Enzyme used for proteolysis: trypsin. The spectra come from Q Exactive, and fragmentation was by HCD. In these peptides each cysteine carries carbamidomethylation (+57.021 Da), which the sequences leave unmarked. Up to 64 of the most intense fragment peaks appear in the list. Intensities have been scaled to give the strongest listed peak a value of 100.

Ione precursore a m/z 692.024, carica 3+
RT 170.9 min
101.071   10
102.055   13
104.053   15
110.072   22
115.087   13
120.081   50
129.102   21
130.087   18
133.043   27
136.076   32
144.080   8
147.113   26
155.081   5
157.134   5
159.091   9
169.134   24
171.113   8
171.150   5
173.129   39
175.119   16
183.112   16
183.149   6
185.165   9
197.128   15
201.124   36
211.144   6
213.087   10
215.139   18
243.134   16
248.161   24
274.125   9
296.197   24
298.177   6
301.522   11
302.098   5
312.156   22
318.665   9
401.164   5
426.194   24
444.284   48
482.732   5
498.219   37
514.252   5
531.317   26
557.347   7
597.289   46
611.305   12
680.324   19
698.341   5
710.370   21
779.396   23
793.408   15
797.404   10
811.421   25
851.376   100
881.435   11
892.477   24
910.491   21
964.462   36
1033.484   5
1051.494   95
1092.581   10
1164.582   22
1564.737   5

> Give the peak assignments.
[(102.055, "E immonium"), (129.102, "y1-H2O"), (130.087, "y1-NH3"), (133.043, "C(cam) immonium"), (147.113, "y1"), (169.134, "PV-CO internal"), (173.129, "a2"), (183.112, "b2-H2O"), (183.149, "LP-CO internal"), (197.128, "PV internal"), (201.124, "b2"), (211.144, "LP internal"), (248.161, "y2"), (274.125, "LC internal"), (296.197, "b3-H2O"), (298.177, "SLP internal"), (302.098, "DGE internal"), (312.156, "PVD internal"), (426.194, "y7++"), (444.284, "y4"), (482.732, "y8++"), (498.219, "PVDGE internal"), (531.317, "y5"), (597.289, "PVDGEV internal"), (793.408, "b8-H2O"), (811.421, "b8"), (851.376, "y7"), (892.477, "b9-H2O"), (910.491, "b9"), (964.462, "y8"), (1033.484, "y9-H2O"), (1051.494, "y9"), (1164.582, "y10"), (1564.737, "y14")]

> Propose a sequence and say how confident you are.
LSLPVDGEVISLCCSPVTK (near certain)

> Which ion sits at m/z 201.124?
For m/z 201.124, the assignment is b2: the first 2 residues (LS), charge 1+.

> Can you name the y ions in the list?
y1, y2, y4, y5, y7, y8, y9, y10 and y14.

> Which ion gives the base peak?
m/z 851.376, ion y7, the last 7 residues (CCSPVTK), charge 1+.

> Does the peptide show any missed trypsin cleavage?
Zero.